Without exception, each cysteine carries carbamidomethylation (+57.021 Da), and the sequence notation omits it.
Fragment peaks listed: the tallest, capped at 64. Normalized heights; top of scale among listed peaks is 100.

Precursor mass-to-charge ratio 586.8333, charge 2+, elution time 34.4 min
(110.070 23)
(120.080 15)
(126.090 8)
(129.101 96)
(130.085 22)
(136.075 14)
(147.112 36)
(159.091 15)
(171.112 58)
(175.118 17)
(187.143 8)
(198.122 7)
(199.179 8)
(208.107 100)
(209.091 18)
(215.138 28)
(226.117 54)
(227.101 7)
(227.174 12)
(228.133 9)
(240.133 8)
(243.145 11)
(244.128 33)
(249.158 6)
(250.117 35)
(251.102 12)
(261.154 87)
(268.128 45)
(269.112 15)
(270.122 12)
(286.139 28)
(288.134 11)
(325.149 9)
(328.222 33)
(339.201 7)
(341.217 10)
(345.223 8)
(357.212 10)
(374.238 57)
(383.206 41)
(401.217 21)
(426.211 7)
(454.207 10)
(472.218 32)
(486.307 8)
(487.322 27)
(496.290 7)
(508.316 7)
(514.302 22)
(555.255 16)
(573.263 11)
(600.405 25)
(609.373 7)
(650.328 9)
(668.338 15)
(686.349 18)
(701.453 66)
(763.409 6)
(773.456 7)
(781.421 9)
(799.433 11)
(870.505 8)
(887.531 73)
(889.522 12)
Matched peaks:
147.112,y1
261.154,y2
374.238,y3
487.322,y4
600.405,y5
701.453,y6
887.531,y7
508.316,y8^2+
286.139,b2
472.218,b3
573.263,b4
686.349,b5
799.433,b6
129.101,y1-H2O
130.085,y1-NH3
243.145,y2-H2O
244.128,y2-NH3
357.212,y3-NH3
870.505,y7-NH3
268.128,b2-H2O
269.112,b2-NH3
454.207,b3-H2O
555.255,b4-H2O
668.338,b5-H2O
781.421,b6-H2O
187.143,int(TI-CO)
199.179,int(II-CO)
215.138,int(TI)
227.174,int(II)
228.133,int(IN)
270.122,int(WT-H2O)
288.134,int(WT)
328.222,int(TII)
341.217,int(IIN)
383.206,int(WTI-H2O)
401.217,int(WTI)
514.302,int(WTII)
159.091,imm(W)
Peptide: [Acetyl]-DKWTIIINK
Posterior probability: 90%
PTMs: acetylation on the N-terminus | Calculated monoisotopic mass: 1171.6601 Da | Mass error: -6.9 ppm | Bond coverage: 8 of 8 | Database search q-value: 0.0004 | Protein match: DUF2911 domain-containing protein (Fjoh_4199, A5FC63) | Location: 117-125 | Precursor neutral mass: 1171.652 Da

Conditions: The specimen is from Flavobacterium johnsoniae UW101. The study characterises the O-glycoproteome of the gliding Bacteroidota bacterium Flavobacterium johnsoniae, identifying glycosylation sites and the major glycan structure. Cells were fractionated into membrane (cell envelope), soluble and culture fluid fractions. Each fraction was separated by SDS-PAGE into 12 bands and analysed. The proteins had been digested by trypsin. Instrument | Orbitrap Fusion Lumos.